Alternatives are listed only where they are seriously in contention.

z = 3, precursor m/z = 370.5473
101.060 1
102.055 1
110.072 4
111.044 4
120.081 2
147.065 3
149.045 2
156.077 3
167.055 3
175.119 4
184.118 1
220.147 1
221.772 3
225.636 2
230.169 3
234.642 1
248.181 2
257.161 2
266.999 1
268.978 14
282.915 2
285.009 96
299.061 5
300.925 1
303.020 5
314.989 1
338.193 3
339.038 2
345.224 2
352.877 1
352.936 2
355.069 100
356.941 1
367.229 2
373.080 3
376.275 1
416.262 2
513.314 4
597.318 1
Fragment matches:
175.119,y1 +R
345.224,y3 +GI
416.262,y4 +A
513.314,y5 +P
257.161,y5++
367.229,b1 +(+229.16)-H
184.118,b1++
234.642,b2++ +T
597.318,b3 +E
225.636,b2-H2O++
102.055,imm E
110.072,imm H
230.169,tag ion
Peptide: (+229.16)-HTEPAGIR (fairly high, 90%)
Precursor mass error: +0.8 ppm

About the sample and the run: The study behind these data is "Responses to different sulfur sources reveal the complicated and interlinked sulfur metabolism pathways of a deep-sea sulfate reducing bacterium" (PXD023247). The sample was sourced from Oceanidesulfovibrio marinus. Sample conditions: run type: fraction series; strain: CS1; material: cells. The peptides result from digestion with trypsin. Fragmentation: HCD; instrument: Q Exactive Plus.